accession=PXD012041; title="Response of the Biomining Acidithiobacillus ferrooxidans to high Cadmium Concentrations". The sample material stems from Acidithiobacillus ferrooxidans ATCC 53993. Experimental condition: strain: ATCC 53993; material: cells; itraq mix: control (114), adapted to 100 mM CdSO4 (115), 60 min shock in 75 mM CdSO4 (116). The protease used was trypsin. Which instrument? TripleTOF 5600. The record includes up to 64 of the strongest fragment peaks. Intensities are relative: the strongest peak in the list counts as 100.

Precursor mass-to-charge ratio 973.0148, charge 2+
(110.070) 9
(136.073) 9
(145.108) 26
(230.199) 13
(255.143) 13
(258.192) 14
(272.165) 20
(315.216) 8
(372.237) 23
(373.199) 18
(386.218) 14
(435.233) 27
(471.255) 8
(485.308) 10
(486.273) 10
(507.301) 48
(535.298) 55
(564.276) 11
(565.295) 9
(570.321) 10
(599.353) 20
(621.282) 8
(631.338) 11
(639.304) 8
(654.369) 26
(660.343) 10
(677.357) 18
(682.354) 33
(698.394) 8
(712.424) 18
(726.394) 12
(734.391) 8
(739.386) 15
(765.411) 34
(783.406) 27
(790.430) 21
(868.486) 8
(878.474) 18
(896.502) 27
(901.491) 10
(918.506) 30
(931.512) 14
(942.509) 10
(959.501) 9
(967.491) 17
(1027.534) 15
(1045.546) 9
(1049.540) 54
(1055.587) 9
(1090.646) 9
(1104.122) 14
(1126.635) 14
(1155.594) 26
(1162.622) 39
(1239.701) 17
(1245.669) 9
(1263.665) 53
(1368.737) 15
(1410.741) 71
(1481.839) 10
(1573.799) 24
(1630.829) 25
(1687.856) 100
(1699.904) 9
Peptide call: (itraq4)-LGGYFTIMQIIEYPR (confidence 0.99)
Molecular formula: C89[13C]3H141N20[15N]O23S
Mass error: -7.7 ppm
Bond coverage: 12 of 14
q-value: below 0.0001
Measured neutral mass: 1944.015 Da
Residues the ladder does not order: Y13-R15
Fragment matches: 136.07 = imm Y | 145.11 = whole tag | 230.20 = a1 | 255.14 = y2-17 | 258.19 = b1 | 315.22 = b2 | 372.24 = b3 | 435.23 = y3 | 486.27 = int IMQI | 507.30 = a4 | 535.30 = b4 | 564.28 = y4 | 660.34 = y5-17 | 677.36 = y5 | 765.41 = b6-18 | 783.41 = b6 | 878.47 = b7-18 | 896.50 = b7 | 901.49 = y7-17 | 918.51 = y7 | 1027.53 = b8 | 1049.54 = y8 | 1155.59 = b9 | 1162.62 = y9 | 1245.67 = y10-18 | 1263.67 = y10 | 1410.74 = y11 | 1573.80 = y12 | 1630.83 = y13 | 1687.86 = y14